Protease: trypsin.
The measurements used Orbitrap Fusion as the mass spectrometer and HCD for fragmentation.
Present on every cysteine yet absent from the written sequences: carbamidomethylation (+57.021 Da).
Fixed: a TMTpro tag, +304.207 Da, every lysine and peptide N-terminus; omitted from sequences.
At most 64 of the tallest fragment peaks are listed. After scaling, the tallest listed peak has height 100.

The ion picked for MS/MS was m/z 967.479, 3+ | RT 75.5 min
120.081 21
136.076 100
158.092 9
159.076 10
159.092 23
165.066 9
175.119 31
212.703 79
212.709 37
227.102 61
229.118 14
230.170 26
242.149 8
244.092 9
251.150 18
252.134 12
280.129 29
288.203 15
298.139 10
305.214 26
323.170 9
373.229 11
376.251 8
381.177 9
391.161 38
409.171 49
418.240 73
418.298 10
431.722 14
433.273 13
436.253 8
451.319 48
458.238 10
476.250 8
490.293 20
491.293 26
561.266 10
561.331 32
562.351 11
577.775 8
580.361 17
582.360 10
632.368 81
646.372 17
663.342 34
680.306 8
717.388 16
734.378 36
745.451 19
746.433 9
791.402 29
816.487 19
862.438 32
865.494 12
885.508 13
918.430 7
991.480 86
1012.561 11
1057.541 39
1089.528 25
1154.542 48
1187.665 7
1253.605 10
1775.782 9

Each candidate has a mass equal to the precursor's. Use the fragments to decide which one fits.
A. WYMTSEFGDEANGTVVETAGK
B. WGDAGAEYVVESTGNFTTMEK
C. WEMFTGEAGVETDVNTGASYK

B

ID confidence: 0.99
Assigned peaks: 120.081 (immonium F), 136.076 (immonium Y), 159.092 (immonium W), 244.092 (int(GDA)), 305.214 (cleaved tag), 451.319 (y1), 491.293 (b1), 562.351 (y2-H2O), 580.361 (y2), 663.342 (b3), 734.378 (b4), 791.402 (b5), 862.438 (b6), 991.480 (b7), 1154.542 (b8), 1253.605 (b9)